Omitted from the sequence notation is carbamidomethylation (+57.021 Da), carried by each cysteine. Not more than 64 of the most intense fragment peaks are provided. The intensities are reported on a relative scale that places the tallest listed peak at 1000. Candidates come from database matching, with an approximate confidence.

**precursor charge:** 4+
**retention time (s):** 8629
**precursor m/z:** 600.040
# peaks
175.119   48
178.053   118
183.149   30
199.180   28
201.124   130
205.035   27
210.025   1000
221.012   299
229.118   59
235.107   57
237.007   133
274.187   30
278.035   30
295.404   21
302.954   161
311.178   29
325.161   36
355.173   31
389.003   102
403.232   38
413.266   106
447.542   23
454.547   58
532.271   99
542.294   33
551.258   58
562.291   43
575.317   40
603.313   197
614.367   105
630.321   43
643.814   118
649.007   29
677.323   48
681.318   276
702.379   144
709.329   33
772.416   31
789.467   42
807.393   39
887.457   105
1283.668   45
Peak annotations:
* 603.313 = y5
* 702.379 = y6
* 643.814 = b11²⁺
* 532.271 = y4
* 235.107 = a2
* 175.119 = y1
* 562.291 = b10²⁺
* 403.232 = y3
* 709.329 = b12²⁺
* 274.187 = y2
Peptide: FDGKPEHVVNYMFMVAEEVR
Match probability: 90%
Alternatives: none
Formula: C108H161N27O31S2; Share of listed intensity explained: 20%; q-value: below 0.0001; Protein's organism: Caenorhabditis elegans; Residues whose order the peaks leave open: F1-N10, F13-M14

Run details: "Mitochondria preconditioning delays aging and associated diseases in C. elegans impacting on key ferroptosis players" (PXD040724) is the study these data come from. Source species: Caenorhabditis elegans. Sample details: material: whole worms; extract: tryptic digest of worm lysate. The protein sample was treated with trypsin for digestion. Acquired on Q Exactive.